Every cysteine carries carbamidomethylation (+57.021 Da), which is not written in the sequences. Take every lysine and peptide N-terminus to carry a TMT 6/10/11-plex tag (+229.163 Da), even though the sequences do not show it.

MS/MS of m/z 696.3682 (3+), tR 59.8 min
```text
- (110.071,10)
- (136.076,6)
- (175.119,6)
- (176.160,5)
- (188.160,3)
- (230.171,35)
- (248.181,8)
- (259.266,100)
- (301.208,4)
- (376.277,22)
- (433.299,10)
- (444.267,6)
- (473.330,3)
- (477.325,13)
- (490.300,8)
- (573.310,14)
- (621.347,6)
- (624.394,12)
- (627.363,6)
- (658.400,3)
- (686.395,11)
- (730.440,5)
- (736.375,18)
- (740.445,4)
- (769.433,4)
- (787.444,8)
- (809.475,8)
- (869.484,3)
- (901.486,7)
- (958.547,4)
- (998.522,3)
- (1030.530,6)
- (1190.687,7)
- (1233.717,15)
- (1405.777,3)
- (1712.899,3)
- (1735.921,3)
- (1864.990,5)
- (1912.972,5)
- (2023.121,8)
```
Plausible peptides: {"VDEITNETM(+15.99)GQFTK": "probable, 90%"}
Molecular formula: C84[13C]8H149N19[15N]2O31S
Calculated monoisotopic mass: 2086.0658 Da
Bond coverage: 10 of 13
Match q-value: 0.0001
Protein match: Nucleoid-associated protein YaaK (yaaK, P24281)
Taxon: Bacillus subtilis
Observed mass: 2086.083 Da
Stretches of unproven order: V1-D2, T8-M9, G10-Q11
Peak identities:
| m/z | ion |
|---|---|
| 230.171 | tag ion |
| 376.277 | y(1) |
| 444.267 | b(2) |
| 477.325 | y(2) |
| 573.310 | b(3) |
| 624.394 | y(3) |
| 658.400 | a(4) |
| 686.395 | b(4) |
| 769.433 | b(5)-H2O |
| 787.444 | b(5) |
| 809.475 | y(5) |
| 901.486 | b(6) |
| 1030.530 | b(7) |
Likely also present: YLDDPKQSYGSAEEIHTITR [z=4] - y(1) 175.119, y(4) 490.300, b(3) 621.347, y(5) 627.363, b(4) 736.375, y(6) 740.445, y(7) 869.484, b(6) 1190.687, b(8) 1405.777, b(11) 1712.899, b(13) 1912.972

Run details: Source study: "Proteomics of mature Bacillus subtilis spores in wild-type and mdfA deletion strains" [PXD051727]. The sample originates from Bacillus subtilis PY79. The sample: strain: PY79; material: mature spores; extract: high pH reversed-phase peptide fraction; fraction: 3. Proteolytic enzyme: trypsin. Which instrument? Orbitrap Fusion.